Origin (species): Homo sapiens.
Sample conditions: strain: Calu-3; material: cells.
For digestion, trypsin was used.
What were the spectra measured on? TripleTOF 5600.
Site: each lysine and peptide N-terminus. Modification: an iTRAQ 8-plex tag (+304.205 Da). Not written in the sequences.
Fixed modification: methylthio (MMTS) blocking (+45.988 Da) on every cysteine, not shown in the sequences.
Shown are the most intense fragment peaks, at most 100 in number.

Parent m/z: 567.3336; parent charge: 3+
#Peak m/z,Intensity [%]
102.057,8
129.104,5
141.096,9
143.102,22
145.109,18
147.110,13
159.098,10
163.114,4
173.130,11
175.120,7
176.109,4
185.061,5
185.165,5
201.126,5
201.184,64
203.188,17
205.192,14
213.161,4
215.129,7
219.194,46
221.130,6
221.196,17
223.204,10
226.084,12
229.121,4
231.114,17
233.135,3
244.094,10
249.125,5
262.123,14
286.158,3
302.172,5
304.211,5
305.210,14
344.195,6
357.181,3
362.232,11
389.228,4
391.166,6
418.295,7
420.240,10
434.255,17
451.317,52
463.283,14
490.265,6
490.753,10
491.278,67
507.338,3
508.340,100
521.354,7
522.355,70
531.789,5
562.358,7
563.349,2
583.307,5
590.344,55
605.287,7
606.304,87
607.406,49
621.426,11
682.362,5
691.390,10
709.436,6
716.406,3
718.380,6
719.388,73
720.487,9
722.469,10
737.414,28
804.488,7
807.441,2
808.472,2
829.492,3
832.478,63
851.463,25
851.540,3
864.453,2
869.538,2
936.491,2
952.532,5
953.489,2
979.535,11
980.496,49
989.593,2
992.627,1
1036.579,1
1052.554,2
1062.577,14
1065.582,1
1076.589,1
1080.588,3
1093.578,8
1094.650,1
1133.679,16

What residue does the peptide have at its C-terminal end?
Lysine [K].

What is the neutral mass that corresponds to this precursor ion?
From (m/z − 1.00728) × 3 we get 1698.979 Da.

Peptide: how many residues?
10 residues in total.

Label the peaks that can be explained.
451.32: y1
508.34: y2
607.41: y3
304.21: y3 2+
720.49: y4
362.23: b1
491.28: b2
590.34: b3
737.41: b4
851.46: b5
980.50: b6
1093.58: b7
463.28: a2
562.36: a3
1065.58: a7
305.21: tag ion

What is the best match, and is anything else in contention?
GEVFNELVGK, very strong

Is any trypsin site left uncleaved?
Count: 0.